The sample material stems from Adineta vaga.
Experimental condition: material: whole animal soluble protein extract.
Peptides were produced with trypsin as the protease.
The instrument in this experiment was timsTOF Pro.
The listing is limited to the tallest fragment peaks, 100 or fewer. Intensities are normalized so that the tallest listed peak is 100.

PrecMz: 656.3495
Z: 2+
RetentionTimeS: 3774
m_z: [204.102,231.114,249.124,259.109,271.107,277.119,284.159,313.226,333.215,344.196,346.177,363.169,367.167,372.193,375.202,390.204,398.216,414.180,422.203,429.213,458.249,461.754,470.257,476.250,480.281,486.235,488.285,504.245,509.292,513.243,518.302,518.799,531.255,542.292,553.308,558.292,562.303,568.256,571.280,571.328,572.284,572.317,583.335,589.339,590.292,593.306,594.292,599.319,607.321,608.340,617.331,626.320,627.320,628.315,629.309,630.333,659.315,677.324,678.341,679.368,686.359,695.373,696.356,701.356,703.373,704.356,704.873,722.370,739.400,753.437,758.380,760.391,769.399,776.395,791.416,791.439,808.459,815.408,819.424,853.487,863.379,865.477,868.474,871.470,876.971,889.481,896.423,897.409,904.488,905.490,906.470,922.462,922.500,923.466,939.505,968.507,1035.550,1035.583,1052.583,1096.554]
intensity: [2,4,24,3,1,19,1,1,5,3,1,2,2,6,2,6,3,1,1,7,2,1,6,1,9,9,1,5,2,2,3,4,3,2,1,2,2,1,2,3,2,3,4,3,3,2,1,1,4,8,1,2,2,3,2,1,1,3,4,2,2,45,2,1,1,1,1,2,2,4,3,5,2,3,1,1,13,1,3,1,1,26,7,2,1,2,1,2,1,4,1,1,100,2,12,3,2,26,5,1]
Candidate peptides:
  EFIGGISQFSVK (99%)
Modified residues: none; Chemical formula: C61H94N14O18; Share of listed intensity explained: 66%; Bond coverage: 8 of 11; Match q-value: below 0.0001
Labelled peaks: a(2) at 249.12, b(2)-H2O at 259.11, b(2) at 277.12, y(3) at 333.22, internal-SQF at 363.17, b(3)-H2O at 372.19, internal-FIGG at 375.20, b(3) at 390.20, b(4)-H2O at 429.21, y(9)++ at 461.75, a(5) at 476.25, y(4) at 480.28, b(5)-H2O at 486.24, b(5) at 504.25, y(10)-H2O++ at 509.29, a(6) at 589.34, b(6)-H2O at 599.32, y(5) at 608.34, b(6) at 617.33, y(6)-NH3 at 678.34, b(7)-H2O at 686.36, y(6) at 695.37, b(7) at 704.36, y(7)-NH3 at 791.44, y(7) at 808.46, y(8) at 865.48, y(9)-H2O at 904.49, y(9) at 922.50, y(10) at 1035.58